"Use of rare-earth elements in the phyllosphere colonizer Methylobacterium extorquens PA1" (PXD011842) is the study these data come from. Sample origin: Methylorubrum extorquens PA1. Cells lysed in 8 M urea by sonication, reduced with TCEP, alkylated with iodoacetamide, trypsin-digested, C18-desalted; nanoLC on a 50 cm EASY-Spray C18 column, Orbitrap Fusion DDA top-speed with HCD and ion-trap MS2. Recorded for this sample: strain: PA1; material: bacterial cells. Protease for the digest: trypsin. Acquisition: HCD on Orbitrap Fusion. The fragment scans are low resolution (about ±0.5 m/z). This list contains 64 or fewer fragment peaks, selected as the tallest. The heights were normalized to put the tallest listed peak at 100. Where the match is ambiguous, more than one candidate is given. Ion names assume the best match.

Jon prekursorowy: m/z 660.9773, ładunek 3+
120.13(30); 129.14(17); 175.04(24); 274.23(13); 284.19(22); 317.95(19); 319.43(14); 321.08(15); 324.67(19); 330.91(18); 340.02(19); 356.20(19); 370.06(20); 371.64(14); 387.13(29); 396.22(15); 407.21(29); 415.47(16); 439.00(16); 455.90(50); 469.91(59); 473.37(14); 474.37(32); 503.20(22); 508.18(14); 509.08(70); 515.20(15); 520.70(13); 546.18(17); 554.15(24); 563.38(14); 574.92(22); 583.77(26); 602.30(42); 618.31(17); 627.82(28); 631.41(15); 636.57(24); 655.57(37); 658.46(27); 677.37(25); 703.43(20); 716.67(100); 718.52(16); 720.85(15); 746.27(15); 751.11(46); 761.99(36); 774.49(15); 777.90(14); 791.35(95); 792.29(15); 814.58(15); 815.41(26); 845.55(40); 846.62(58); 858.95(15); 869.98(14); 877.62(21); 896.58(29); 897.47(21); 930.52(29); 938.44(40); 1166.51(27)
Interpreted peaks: 175.04: y1+; 387.13: y3+; 474.37: y4+; 602.30: y6+; 815.41: y9+; 930.52: y10+; 509.08: b5+; 677.37: b7+; 791.35: b8+; 396.22: b8++; 938.44: b9+; 469.91: b9++; 1166.51: b11+; 583.77: b11++; 846.62: b18++; 574.92: b11-H2O++; 120.13: imm(F); 792.29: b8+ isotope
Candidate peptides:
1. [Carbamidomethyl]-HAGGEPANFLDVGGGASPDR | low, 60%
Observed mass: 1979.910 Da